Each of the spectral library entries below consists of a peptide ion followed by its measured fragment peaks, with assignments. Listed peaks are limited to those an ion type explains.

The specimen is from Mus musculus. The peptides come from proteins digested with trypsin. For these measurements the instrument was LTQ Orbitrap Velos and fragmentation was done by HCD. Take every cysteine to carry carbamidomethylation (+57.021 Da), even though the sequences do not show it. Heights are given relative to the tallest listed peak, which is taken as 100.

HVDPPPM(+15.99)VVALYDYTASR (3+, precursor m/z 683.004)
- mass 175.12; intensity 31; annotation y1
- mass 273.64; intensity 100; annotation b5++
- mass 322.16; intensity 93; annotation b6++
- mass 334.15; intensity 20; annotation b3-H2O
- mass 395.68; intensity 71; annotation b7++
- mass 434.23; intensity 19; annotation y4
- mass 445.21; intensity 23; annotation b8++
- mass 449.22; intensity 74; annotation b4
- mass 546.26; intensity 20; annotation b5
- mass 597.30; intensity 84; annotation y5
- mass 712.33; intensity 38; annotation y6
- mass 790.35; intensity 57; annotation b7
- mass 875.38; intensity 68; annotation y7
- mass 889.41; intensity 34; annotation b8
- mass 988.45; intensity 33; annotation y8
- mass 1059.53; intensity 72; annotation b10
- mass 1158.59; intensity 20; annotation y10
Confidence: 99%